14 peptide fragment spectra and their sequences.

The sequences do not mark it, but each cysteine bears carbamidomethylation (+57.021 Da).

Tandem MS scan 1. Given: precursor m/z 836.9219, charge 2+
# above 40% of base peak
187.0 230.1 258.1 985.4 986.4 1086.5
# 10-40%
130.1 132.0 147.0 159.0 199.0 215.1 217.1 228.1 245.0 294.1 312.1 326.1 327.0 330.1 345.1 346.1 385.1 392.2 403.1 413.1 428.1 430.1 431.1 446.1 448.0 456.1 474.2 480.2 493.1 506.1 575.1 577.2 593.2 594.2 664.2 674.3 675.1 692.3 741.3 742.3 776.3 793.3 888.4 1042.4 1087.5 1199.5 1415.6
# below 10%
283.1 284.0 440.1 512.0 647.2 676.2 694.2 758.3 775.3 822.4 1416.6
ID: AWSEITPFFNSVFK
Assignment confidence: firm
Alternatives: none found
Molecular formula: C82H113N17O21
Intensity explained: 52%
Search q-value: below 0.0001
Taxon: Trichodesmium erythraeum
Precursor neutral mass: 1671.829 Da
Assignments:
147.0  y(1)
159.0  imm W
230.1  a(2)
258.1  b(2)
294.1  y(2)
327.0  b(3)-H2O
345.1  b(3)
446.1  a(4)
456.1  b(4)-H2O
474.2  b(4)
480.2  y(4)
493.1  y(8)(2+)
577.2  y(5)-NH3
594.2  y(5)
741.3  y(6)
742.3  y(6) iso1
888.4  y(7)
985.4  y(8)
986.4  y(8) iso1
1086.5  y(9)
1087.5  y(9) iso1
1199.5  y(10)
1415.6  y(12)
1416.6  y(12) iso1

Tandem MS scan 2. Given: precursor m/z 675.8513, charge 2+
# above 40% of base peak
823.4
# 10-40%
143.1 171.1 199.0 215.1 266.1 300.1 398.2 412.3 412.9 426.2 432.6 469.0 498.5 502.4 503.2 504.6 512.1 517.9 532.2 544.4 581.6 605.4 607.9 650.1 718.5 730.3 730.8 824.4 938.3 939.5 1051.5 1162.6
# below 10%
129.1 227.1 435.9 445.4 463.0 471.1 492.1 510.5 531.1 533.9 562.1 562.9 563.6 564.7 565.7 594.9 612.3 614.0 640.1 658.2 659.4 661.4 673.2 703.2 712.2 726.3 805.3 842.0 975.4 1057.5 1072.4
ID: AVELDPNSVAAHK
Assignment confidence: firm
Alternatives: none found
Molecular formula: C58H95N17O20
Intensity explained: 37%
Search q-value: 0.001
Taxon: Trichodesmium erythraeum
Precursor neutral mass: 1349.688 Da
Assignments:
129.1  y(1)-H2O
143.1  a(2)
171.1  b(2)
266.1  y(2)-H2O
300.1  b(3)
412.3  y(8)(2+)
426.2  y(4)
612.3  y(6)
640.1  y(12)(2+)
726.3  y(7)
823.4  y(8)
824.4  y(8) iso1
938.3  y(9)
1051.5  y(10)
1162.6  y(11)-H2O

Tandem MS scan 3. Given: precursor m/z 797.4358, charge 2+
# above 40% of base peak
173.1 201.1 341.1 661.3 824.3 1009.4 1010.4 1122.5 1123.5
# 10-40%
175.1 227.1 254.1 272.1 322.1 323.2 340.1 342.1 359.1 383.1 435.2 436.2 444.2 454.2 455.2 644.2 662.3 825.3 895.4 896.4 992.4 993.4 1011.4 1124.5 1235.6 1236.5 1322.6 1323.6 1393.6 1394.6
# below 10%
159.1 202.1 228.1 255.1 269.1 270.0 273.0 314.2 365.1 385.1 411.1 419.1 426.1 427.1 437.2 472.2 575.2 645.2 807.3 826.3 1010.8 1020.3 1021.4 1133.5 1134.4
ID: SIASLINAYPEIFR
Assignment confidence: firm
Alternatives: none found
Molecular formula: C74H116N18O21
Intensity explained: 61%
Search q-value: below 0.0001
Taxon: Trichodesmium erythraeum
Precursor neutral mass: 1592.857 Da
Assignments:
173.1  a(2)
175.1  y(1)
201.1  b(2)
254.1  b(3)-H2O
272.1  b(3)
322.1  y(2)
341.1  b(4)-H2O
359.1  b(4)
435.2  y(3)
444.2  a(5)
454.2  b(5)-H2O
455.2  b(5)-H2O iso1
472.2  b(5)
644.2  y(5)-NH3
645.2  y(5)-NH3 iso1
661.3  y(5)
807.3  y(6)-NH3
824.3  y(6)
825.3  y(6) iso1
895.4  y(7)
992.4  y(8)-NH3
1009.4  y(8)
1122.5  y(9)
1123.5  y(9) iso1
1235.6  y(10)
1322.6  y(11)
1393.6  y(12)

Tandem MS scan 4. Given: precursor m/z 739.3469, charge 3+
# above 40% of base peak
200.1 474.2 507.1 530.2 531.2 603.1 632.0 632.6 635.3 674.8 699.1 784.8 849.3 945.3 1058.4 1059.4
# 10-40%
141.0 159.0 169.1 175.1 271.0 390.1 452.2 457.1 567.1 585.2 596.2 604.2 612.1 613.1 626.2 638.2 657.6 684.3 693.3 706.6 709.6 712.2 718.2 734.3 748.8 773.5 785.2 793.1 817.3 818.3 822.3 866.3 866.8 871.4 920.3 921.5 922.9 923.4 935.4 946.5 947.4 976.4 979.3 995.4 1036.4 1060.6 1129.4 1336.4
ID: APPEKDLEWDDADVQGQFR
Assignment confidence: firm
Alternatives: none found
Molecular formula: C97H142N26O34
Intensity explained: 22%
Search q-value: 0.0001
Taxon: Trichodesmium erythraeum
Precursor neutral mass: 2215.019 Da
Assignments:
141.0  a(2)
159.0  imm W
169.1  b(2)
175.1  y(1)
507.1  y(4)
567.1  y(10)-NH3(2+) or y(10)-H2O(2+)
635.3  y(5)
638.2  b(6)
684.3  b(12)(2+)
734.3  y(6)
849.3  y(7)
920.3  y(8)
976.4  y(16)(2+)
1336.4  y(11)

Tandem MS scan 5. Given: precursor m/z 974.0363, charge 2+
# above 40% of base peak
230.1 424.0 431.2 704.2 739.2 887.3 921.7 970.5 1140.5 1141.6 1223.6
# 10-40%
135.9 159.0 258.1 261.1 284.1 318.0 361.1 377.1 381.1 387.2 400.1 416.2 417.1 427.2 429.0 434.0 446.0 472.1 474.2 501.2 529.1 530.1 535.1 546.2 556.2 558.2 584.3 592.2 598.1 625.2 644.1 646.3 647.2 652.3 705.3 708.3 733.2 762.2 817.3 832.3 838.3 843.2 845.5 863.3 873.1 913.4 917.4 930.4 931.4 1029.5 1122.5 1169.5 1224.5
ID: TQFGLLM[+15.9949]PILLGTDGVQK
Assignment confidence: firm
Alternatives: none found
Molecular formula: C88H147N21O26S
Intensity explained: 29%
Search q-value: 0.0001
Taxon: Trichodesmium erythraeum
Precursor neutral mass: 1946.058 Da
Assignments:
230.1  b(2)
377.1  b(3)
416.2  b(4)-H2O
431.2  y(4)
434.0  b(4)
529.1  b(5)-H2O or y(5)-NH3
546.2  y(5)
647.2  y(6)
704.2  y(7)
705.3  y(7) iso1
817.3  y(8)
913.4  y(9)-NH3
930.4  y(9)
1140.5  y(11)

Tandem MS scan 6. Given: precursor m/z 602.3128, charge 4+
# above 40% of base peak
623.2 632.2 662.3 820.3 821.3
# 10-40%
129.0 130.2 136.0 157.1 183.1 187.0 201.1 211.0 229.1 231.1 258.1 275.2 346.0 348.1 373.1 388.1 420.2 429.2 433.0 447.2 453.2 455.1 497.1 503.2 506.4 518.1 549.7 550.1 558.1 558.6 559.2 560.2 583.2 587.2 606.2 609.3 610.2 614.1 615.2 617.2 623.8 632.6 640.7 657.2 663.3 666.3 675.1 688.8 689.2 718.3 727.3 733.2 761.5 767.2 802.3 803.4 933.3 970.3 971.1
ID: EEKKEETLEFLPISTEDLQK
Assignment confidence: firm
Alternatives: none found
Molecular formula: C106H172N24O39
Intensity explained: 35%
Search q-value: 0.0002
Taxon: Trichodesmium erythraeum
Precursor neutral mass: 2405.222 Da
Assignments:
231.1  a(2)
258.1  b(4)(2+) or y(2)-NH3
275.2  y(2)
388.1  y(3)
497.1  b(4)-H2O
503.2  y(4)
558.6  b(9)(2+) or b(14)(3+)
623.2  b(10)-H2O(2+)
632.2  y(5)
688.8  b(11)(2+)
733.2  y(6)
767.2  y(13)(2+)
802.3  y(7)-H2O
820.3  y(7)
821.3  y(7) iso1
933.3  y(8)

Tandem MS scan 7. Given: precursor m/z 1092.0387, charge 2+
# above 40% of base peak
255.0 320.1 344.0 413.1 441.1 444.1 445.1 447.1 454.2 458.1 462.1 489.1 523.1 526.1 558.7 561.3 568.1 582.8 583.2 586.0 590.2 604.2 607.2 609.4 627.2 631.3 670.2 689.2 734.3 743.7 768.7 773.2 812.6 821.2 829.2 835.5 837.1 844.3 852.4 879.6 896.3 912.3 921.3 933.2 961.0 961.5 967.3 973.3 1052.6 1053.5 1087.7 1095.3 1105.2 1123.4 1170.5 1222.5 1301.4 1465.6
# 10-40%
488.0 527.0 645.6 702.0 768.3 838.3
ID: NASAYPFPIQYEIAEGLDGK
Assignment confidence: good
Alternatives: none found
Molecular formula: C100H147N23O32
Intensity explained: 12%
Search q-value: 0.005
Taxon: Trichodesmium erythraeum
Precursor neutral mass: 2182.063 Da
Assignments:
255.0  b(3)-H2O
344.0  b(4)
489.1  y(5)
604.2  b(6)
689.2  y(7)
961.5  b(9)
1222.5  y(11)

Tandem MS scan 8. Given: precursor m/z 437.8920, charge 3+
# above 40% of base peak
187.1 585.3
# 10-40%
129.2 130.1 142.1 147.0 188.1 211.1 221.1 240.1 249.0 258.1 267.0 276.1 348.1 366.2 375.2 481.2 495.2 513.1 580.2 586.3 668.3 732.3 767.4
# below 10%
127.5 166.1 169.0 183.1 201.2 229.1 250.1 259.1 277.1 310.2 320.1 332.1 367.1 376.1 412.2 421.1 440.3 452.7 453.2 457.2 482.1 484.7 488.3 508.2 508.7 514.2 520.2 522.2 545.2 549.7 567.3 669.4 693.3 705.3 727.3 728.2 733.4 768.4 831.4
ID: DVEHVM[+15.9949]PLVEK
Assignment confidence: firm
Alternatives: none found
Molecular formula: C57H94N14O19S
Intensity explained: 45%
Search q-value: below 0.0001
Taxon: Trichodesmium erythraeum
Precursor neutral mass: 1310.654 Da
Assignments:
147.0  y(1)
187.1  a(2)
258.1  y(2)-H2O
276.1  y(2)
375.2  y(3)
376.1  y(3) iso1
453.2  a(4)
481.2  b(4)
482.1  b(4) iso1
484.7  y(8)(2+)
488.3  y(4)
567.3  y(5)-H2O
580.2  b(5)
585.3  y(5)
586.3  y(5) iso1
727.3  b(6)
732.3  y(6)
733.4  y(6) iso1
831.4  y(7)

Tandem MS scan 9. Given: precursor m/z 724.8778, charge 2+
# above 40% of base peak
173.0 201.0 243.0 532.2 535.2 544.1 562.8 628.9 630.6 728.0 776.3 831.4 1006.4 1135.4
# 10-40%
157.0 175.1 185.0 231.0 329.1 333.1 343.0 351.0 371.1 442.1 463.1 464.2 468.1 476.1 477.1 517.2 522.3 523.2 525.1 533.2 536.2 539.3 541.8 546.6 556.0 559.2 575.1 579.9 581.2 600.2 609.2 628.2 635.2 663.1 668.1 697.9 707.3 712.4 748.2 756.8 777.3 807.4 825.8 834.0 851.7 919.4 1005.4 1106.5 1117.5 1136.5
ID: SIIETELQASETK
Assignment confidence: firm
Alternatives: none found
Molecular formula: C61H105N15O25
Intensity explained: 31%
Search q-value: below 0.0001
Taxon: Trichodesmium erythraeum
Precursor neutral mass: 1447.741 Da
Assignments:
173.0  a(2)
201.0  b(2)
231.0  y(2)-NH3
464.2  y(4)
517.2  y(5)-H2O
535.2  y(5)
536.2  y(5) iso1
544.1  b(5)
663.1  y(6)
776.3  y(7)
777.3  y(7) iso1
1006.4  y(9)
1117.5  y(10)-H2O
1135.4  y(10)
1136.5  y(10) iso1

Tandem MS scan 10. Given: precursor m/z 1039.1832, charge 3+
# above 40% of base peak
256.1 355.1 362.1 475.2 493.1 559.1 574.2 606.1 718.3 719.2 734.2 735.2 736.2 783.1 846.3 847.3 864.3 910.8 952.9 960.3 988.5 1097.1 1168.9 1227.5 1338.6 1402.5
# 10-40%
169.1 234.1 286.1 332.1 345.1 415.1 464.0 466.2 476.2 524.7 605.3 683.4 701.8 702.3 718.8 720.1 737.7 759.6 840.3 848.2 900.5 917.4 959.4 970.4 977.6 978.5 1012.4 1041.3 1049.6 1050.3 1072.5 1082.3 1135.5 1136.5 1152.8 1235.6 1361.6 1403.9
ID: QQDHLELIASENFTSPAVM[+15.9949]AAQGSVLTNK
Assignment confidence: good
Alternatives: none found
Molecular formula: C133H215N37O47S
Intensity explained: 29%
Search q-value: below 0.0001
Taxon: Trichodesmium erythraeum
Precursor neutral mass: 3114.528 Da
Assignments:
362.1  y(3)
475.2  y(4)
524.7  b(9)(2+)
574.2  y(5)
701.8  y(14)(2+)
718.3  y(7)
846.3  y(8)
864.3  b(7)
917.4  y(9)
959.4  b(8)-H2O
970.4  y(10)-H2O
988.5  y(10)
1135.5  y(11) or b(10)
1361.6  b(12)-NH3
1402.5  y(14)

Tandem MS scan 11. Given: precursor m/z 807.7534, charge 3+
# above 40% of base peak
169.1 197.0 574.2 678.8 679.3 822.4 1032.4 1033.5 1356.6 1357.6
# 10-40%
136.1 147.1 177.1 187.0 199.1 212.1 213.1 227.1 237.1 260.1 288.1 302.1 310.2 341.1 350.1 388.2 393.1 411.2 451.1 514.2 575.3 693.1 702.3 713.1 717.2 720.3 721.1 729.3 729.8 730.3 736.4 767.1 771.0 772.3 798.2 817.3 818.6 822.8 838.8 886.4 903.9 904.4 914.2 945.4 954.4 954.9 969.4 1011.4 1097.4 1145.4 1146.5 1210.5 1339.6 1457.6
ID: GFPVLTYGETPNISQDKWQLK
Assignment confidence: firm
Alternatives: none found
Molecular formula: C112H169N27O33
Intensity explained: 50%
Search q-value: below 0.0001
Taxon: Trichodesmium erythraeum
Precursor neutral mass: 2420.238 Da
Assignments:
136.1  imm Y
147.1  y(1)
177.1  a(2)
187.0  b(2)-H2O
260.1  y(2)
302.1  b(3)
388.2  y(3)
514.2  b(5)
574.2  y(4)
575.3  y(4) iso1
678.8  y(11)(2+)
702.3  y(5)
720.3  y(12)-H2O(2+)
729.3  y(12)(2+)
817.3  y(6) or b(8)-H2O
822.4  y(14)(2+)
903.9  y(15)(2+)
945.4  y(7)
954.9  y(16)(2+)
1011.4  y(17)(2+)
1032.4  y(8)
1033.5  y(8) iso1
1145.4  y(9)
1146.5  y(9) iso1
1339.6  y(11)-NH3
1356.6  y(11)
1357.6  y(11) iso1
1457.6  y(12)

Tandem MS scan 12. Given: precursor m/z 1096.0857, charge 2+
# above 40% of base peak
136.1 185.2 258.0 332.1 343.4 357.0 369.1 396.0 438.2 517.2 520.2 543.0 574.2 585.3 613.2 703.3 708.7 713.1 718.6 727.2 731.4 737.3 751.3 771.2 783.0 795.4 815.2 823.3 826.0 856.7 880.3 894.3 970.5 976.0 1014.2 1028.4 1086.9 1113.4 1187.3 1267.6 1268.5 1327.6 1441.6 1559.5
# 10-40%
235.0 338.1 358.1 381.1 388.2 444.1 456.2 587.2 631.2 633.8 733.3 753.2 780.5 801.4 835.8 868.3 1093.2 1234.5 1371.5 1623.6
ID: VISGLVYQPEAM[+15.9949]GLSLELQK
Assignment confidence: good
Alternatives: none found
Molecular formula: C98H163N23O31S
Intensity explained: 9%
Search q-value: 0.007
Taxon: Trichodesmium erythraeum
Precursor neutral mass: 2190.157 Da
Assignments:
136.1  imm Y
185.2  a(2)
388.2  y(3)
517.2  y(4)
1086.9  prec-H2O(2+)
1234.5  y(11)

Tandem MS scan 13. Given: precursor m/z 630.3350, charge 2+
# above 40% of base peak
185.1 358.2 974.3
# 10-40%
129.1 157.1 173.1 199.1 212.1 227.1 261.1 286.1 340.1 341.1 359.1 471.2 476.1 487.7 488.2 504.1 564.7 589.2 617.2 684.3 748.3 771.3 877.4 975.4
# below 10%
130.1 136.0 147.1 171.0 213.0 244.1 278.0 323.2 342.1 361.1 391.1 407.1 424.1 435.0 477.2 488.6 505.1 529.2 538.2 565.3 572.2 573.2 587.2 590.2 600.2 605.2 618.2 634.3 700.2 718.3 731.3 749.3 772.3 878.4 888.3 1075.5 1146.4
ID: IATPENYLPNK
Assignment confidence: firm
Alternatives: none found
Molecular formula: C57H90N14O18
Intensity explained: 60%
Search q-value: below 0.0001
Taxon: Trichodesmium erythraeum
Precursor neutral mass: 1258.655 Da
Assignments:
129.1  y(1)-H2O
136.0  imm Y
147.1  y(1)
157.1  a(2)
185.1  b(2)
244.1  y(2)-NH3
261.1  y(2)
286.1  b(3)
340.1  y(3)-H2O
341.1  y(3)-NH3
358.2  y(3)
359.1  y(3) iso1
471.2  y(4)
487.7  y(8)(2+)
538.2  y(9)(2+)
564.7  y(10)-H2O(2+)
634.3  y(5)
731.3  y(6)-NH3
748.3  y(6)
749.3  y(6) iso1
771.3  b(7)-H2O
877.4  y(7)
878.4  y(7) iso1
974.3  y(8)
975.4  y(8) iso1
1075.5  y(9)
1146.4  y(10)

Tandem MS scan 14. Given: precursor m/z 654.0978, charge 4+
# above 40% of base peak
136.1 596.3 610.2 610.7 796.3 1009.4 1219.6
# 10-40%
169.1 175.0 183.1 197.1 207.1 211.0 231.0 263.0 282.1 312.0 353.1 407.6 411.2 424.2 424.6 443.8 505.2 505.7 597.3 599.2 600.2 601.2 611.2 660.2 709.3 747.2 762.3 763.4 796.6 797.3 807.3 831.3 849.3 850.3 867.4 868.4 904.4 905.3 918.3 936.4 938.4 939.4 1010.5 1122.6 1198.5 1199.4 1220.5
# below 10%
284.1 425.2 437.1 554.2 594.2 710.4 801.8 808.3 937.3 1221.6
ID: KVEELYSSFDPVPLAAASLGQVHR
Assignment confidence: firm
Alternatives: none found
Molecular formula: C118H185N31O36
Intensity explained: 57%
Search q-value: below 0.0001
Taxon: Trichodesmium erythraeum
Precursor neutral mass: 2612.362 Da
Assignments:
136.1  imm Y
175.0  y(1)
211.0  b(2)-NH3
312.0  y(2)
411.2  y(3)
596.3  y(5)
597.3  y(5) iso1
599.2  b(5)
600.2  b(5) iso1
610.2  y(12)(2+)
709.3  y(6)
710.4  y(6) iso1
762.3  b(6)
763.4  b(6) iso1
796.3  y(7)
849.3  b(7)
867.4  y(8)
936.4  b(8)
937.3  b(8) iso1
938.4  y(9)
939.4  y(9) iso1
1009.4  y(10)
1010.5  y(10) iso1
1122.6  y(11)
1198.5  b(10)
1219.6  y(12)
1220.5  y(12) iso1

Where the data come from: This sample is of Trichodesmium erythraeum IMS101 origin. Proteins extracted, embedded in polyacrylamide tube gel, reduced, alkylated, trypsin digested, peptides extracted; label-free LC-MS/MS on Orbitrap Fusion. The proteins were cleaved with trypsin. The experiment used Orbitrap Fusion as its mass spectrometer. Fragment tolerance: 0.5 m/z.